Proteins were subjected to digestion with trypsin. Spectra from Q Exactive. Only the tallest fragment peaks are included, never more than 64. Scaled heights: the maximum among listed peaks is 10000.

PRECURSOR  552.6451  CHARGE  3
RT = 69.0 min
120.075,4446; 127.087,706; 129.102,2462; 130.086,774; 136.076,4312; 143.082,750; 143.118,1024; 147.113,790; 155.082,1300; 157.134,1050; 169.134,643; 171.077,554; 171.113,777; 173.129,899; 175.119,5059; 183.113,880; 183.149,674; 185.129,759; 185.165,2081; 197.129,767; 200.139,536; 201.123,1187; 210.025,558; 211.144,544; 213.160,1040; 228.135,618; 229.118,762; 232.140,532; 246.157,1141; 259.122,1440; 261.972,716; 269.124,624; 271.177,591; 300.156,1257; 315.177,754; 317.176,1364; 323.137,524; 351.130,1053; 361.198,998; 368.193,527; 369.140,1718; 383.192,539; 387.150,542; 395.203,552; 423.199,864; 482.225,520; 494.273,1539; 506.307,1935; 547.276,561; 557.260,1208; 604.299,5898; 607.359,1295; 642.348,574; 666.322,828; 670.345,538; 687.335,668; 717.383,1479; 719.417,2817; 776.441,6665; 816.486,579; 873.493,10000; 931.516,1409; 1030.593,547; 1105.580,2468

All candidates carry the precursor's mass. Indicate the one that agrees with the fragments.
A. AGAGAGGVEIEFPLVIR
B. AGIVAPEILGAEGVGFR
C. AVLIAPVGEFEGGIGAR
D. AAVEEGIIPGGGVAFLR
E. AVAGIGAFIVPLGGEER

D fits best. Number of matched b and y ions: 1 for A, 2 for B, 3 for C, 8 for D and 2 for E.

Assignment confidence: 0.99
Annotated peaks: 143.082 (b2); 175.119 (y1); 228.135 (internal GVA); 269.124 (internal PGGG); 271.177 (y2-NH3); 300.156 (internal AVE); 368.193 (internal PGGGV); 482.225 (b5-H2O); 506.307 (y4); 557.260 (b6); 642.348 (a7); 670.345 (b7); 719.417 (y7); 776.441 (y8); 873.493 (y9)